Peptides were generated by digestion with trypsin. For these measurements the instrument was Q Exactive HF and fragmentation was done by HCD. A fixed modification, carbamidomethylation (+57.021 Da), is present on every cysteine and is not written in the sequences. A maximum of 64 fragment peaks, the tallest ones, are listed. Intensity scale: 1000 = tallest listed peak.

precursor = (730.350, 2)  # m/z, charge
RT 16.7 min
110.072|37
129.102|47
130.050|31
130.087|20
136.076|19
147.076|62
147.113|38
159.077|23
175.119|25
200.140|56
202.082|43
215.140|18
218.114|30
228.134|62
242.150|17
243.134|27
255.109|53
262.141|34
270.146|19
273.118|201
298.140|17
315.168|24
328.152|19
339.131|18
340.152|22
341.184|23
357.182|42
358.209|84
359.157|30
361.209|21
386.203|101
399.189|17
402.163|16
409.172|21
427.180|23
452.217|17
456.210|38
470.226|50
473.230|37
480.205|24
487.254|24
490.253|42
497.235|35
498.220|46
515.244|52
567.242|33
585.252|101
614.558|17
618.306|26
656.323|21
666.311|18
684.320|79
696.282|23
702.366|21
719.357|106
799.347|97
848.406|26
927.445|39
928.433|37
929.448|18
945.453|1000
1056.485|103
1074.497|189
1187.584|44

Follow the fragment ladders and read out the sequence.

Precursor record: m/z 730.350 | charge 2+ | neutral mass 1458.685 Da.

y series, C-terminal end first, starting from the mass of water plus a proton (19.018):
y1 147.113: +128.095 = K
y2 262.141: +115.028 = D
y3 361.209: +99.068 = V
y4 490.253: +129.044 = E
y5 618.306: +128.053 = Q
y6 719.357: +101.051 = T
y7 848.406: +129.049 = E
y8 945.453: +97.047 = P
y9 1074.497: +129.044 = E
y10 1187.584: +113.087 = L/I
MH+ minus the last y ion: 272.11 = a stretch that the mass alone does not identify

Here is the b series, read from the N-terminus and starting from a proton (1.007):
b2 159.077: +158.070 = a gap, perhaps A + S, or G + T
b3 273.118: +114.041 = N
b4 386.203: +113.085 = L/I
b5 515.244: +129.041 = E

These singly charged ions give only part of the sequence: <158.070>NLEPETQEVDK. Mass does not tell L from I, so L stands for either.

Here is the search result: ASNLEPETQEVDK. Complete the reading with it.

The gap of 158.070 is AS, calculated 158.069.
Whole peptide: calculated 1458.684 Da, measured 1458.685.

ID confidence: 0.99
Interpreted peaks:
mz,ion
147.113,y(1)
262.141,y(2)
361.209,y(3)
490.253,y(4)
618.306,y(5)
719.357,y(6)
848.406,y(7)
945.453,y(8)
473.230,y(8) 2+
1074.497,y(9)
1187.584,y(10)
159.077,b(2)
273.118,b(3)
386.203,b(4)
515.244,b(5)
129.102,y(1)-H2O
130.087,y(1)-NH3
927.445,y(8)-H2O
928.433,y(8)-NH3
1056.485,y(9)-H2O
255.109,b(3)-H2O
497.235,b(5)-H2O
498.220,b(5)-NH3
358.209,a(4)
487.254,a(5)
200.140,internal NL-CO
202.082,internal SN
215.140,internal LE-CO
228.134,internal NL
243.134,internal LE
315.168,internal SNL
328.152,internal PET
359.157,internal ETQ
456.210,internal PETQ
585.252,internal PETQE
684.320,internal PETQEV